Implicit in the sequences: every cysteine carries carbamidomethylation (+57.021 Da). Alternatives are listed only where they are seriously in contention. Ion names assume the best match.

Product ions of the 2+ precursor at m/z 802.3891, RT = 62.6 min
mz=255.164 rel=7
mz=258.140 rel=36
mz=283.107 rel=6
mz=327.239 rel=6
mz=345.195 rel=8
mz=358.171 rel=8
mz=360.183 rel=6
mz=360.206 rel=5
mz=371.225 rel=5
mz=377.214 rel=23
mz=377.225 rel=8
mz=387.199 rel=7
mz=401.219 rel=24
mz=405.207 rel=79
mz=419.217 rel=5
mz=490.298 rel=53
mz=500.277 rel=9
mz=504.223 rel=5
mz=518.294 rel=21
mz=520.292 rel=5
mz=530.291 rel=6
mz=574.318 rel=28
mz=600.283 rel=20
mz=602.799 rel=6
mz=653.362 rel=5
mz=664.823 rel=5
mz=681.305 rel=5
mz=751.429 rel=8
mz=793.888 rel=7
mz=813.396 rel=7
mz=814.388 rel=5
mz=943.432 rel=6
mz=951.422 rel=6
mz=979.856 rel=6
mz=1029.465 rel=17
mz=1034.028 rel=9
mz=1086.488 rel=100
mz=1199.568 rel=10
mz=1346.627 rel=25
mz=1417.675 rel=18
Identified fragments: 490.298 y4, 653.362 y5 +Y, 813.396 y6 +C, 1029.465 y8 +SE, 1086.488 y9 +G, 1199.568 y10 +I, 600.283 y10(2+), 1346.627 y11 +F, 1417.675 y12 +A, 258.140 b3 +SVA, 405.207 b4 +F, 518.294 b5 +I, 951.422 b9, 664.823 y11-H2O(2+), 387.199 b4-H2O, 500.277 b5-H2O, 377.214 a4, 793.888 precursor-NH3(2+)
Top candidate: SVAFIGSECYPFVK
Assignment confidence: confident, 99%
Chemical formula: C75H110N16O21S
Precursor mass error: -7.2 ppm
Explained intensity: 72%
Bonds covered: 8 of 13
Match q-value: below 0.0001
Order not fixed by the main ion series: S1-V2, S7-E8, P11-K14

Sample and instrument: Digest: trypsin.